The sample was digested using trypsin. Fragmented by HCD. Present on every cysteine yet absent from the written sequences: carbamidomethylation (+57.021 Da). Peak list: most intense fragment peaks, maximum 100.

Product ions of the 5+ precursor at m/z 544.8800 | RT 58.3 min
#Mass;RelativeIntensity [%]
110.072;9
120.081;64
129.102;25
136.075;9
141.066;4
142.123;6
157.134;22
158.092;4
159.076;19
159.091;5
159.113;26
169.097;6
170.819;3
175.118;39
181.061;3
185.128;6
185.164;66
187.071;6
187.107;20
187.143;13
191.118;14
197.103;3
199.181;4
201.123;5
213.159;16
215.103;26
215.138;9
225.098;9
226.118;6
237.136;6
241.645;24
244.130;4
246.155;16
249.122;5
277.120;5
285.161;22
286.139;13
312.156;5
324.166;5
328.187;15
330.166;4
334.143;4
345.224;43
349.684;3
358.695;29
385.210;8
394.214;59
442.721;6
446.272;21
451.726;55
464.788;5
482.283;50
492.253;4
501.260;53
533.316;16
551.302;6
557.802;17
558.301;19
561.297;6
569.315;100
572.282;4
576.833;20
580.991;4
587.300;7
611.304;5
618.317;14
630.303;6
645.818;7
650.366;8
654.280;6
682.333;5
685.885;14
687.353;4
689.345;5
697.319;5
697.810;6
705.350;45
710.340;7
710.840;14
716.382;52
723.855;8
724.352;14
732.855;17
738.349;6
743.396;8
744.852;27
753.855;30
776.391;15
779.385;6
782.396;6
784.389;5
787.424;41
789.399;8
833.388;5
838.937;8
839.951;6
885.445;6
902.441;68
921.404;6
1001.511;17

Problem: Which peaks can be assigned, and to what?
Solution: {"y1": 175.118, "y2": 246.155, "y3": 345.224, "y5": 569.315, "y5^2": 285.161, "y6": 716.382, "y6^2": 358.695, "y7": 787.424, "y7^2": 394.214, "y8": 902.441, "y8^2": 451.726, "y9": 1001.511, "y9^2": 501.260, "y10^2": 557.802, "y20^3": 779.385, "b4": 482.283, "b4^2": 241.645, "y1-NH3": 158.092, "y5-H2O": 551.302, "y7-H2O^2": 385.210, "y8-H2O^2": 442.721, "y9-H2O^2": 492.253, "int(DA-CO)": 159.076, "int(SV-CO)": 159.113, "int(SV-H2O)": 169.097, "int(VL-CO)": 185.164, "int(DA)": 187.071, "int(SV)": 187.107, "int(SH-CO)": 197.103, "int(VL)": 213.159, "int(VD)": 215.103, "int(SH)": 225.098, "int(HV)": 237.136, "int(FT)": 249.122, "int(EF)": 277.120, "int(VDA)": 286.139, "int(SHV)": 324.166, "int(LVD)": 328.187, "immonium H": 110.072, "immonium F": 120.081, "y10^2 isotope": 558.301}

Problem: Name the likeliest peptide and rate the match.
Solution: {"(carb)-RKGPEFTREFESVLVDAFSHVAR": 0.90}

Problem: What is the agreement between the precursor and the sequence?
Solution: The error is -7.1 ppm, given a calculated m/z of 544.8839.

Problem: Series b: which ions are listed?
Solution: b4.